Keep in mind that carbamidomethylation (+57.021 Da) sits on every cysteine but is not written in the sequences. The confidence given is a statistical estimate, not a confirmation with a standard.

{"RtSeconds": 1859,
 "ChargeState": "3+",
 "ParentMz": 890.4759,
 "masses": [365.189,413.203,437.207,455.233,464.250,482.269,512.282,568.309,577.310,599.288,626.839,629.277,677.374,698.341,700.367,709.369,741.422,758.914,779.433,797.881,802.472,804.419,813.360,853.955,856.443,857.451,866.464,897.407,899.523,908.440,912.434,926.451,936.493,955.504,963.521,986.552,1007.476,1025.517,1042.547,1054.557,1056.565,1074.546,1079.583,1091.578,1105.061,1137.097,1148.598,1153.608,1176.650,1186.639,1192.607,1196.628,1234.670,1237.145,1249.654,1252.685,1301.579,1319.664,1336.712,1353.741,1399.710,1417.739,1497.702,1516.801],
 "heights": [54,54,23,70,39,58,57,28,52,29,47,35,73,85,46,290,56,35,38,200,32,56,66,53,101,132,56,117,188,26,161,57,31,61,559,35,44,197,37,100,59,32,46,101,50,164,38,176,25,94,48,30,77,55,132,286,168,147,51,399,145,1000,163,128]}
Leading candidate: VPTVDGEVDLKVPAGTQPSTTLVM[Oxidation]AK - near certain
Modified residues: oxidation on M24; Formula: C116H197N29O40S; Theoretical neutral mass: 2668.3993 Da; Share of listed intensity explained: 74%; Bond coverage: 18 of 25; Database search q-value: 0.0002; Neutral mass: 2668.406 Da; Order not fixed by the main ion series: G6-E7, V8-D9, P13-A14, T20-L22, M24-K26
Marked peaks: y3 365.189, int PTVD 413.203, y4 464.250, y9++ 482.269, b11-H2O++ 568.309, b11++ 577.310, b12++ 626.839, y14-CH4SO++ 677.374, b7 698.341, y14-H2O++ 700.367, y14++ 709.369, y15++ 758.914, y7 779.433, y8-CH4SO 802.472, b17++ 853.955, y25+++ 857.451, y8 866.464, y9-CH4SO 899.523, b9 912.434, y9 963.521, y19++ 986.552, b10 1025.517, y20-NH3++ 1042.547, y10-NH3 1074.546, y21++ 1079.583, y10 1091.578, y22++ 1137.097, b11 1153.608, y23++ 1186.639, y11 1192.607, b12-H2O 1234.670, y24++ 1237.145, y12 1249.654, b12 1252.685, y14-CH4SO 1353.741, y14-H2O 1399.710, y14 1417.739, y15 1516.801

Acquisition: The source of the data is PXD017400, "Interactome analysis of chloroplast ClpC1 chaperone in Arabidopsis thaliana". The analysed material came from Arabidopsis thaliana. The digesting enzyme was trypsin. The instrument was Q Exactive.